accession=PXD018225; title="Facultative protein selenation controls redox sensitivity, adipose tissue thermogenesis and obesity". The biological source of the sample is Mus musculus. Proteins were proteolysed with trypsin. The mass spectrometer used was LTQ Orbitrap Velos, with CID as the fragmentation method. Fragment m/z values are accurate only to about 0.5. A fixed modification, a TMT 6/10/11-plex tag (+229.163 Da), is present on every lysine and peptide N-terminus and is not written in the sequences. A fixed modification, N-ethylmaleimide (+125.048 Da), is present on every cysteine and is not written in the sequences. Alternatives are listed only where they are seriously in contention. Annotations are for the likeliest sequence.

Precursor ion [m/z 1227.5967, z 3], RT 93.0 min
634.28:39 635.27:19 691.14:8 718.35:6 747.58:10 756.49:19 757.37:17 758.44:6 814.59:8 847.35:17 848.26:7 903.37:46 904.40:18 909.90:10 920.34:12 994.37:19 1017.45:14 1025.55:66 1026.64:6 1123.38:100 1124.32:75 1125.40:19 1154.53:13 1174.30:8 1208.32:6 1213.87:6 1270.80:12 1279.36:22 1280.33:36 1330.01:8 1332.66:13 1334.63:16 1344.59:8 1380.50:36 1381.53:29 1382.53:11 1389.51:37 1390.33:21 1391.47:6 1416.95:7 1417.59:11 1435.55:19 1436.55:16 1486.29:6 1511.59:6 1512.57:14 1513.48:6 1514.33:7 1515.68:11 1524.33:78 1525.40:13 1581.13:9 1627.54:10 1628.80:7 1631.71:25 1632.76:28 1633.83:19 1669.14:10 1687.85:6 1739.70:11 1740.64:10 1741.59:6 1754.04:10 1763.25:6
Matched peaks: none made
Shortlist: unidentified